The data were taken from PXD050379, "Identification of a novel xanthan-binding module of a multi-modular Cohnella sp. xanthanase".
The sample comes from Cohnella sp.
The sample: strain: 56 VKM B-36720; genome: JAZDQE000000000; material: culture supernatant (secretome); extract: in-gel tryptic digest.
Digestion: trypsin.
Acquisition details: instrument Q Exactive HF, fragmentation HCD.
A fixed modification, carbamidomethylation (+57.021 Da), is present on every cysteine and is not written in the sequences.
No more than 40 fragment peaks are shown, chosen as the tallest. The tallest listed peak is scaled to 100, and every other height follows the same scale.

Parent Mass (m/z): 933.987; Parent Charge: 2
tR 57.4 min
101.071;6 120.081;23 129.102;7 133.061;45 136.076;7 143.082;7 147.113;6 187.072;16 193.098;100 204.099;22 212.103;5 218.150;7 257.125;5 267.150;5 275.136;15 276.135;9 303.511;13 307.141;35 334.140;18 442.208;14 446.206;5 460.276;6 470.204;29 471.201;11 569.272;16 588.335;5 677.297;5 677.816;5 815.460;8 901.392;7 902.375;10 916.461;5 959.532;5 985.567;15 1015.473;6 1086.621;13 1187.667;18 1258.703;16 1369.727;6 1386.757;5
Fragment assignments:
* 147.113 = y1 +K
* 218.150 = y2 +A
* 460.276 = y4 +EI
* 588.335 = y5 +Q
* 815.460 = y7 +NL
* 985.567 = y9 +GL
* 1086.621 = y10 +T
* 1187.667 = y11 +T
* 1258.703 = y12 +A
* 1386.757 = y13 +Q
* 187.072 = b2 +GE
* 334.140 = b3 +F
* 129.102 = y1-H2O
* 1369.727 = y13-NH3
* 101.071 = imm Q
* 120.081 = imm F
Candidate sequences:
  GEFFQATTGLNLQEIAK - very strong
Modifications: none | Chemical formula: C84H131N21O27 | Calculated mass: 1865.9523 Da | Share of listed intensity explained: 31% | Bonds covered: 12 of 16 | Protein match: 2-isopropylmalate synthase (leuA, A0ABT6TLH5) | Neutral mass: 1865.959 Da | Residues the ladder does not order: G1-E2, G9-L10, N11-L12, E14-I15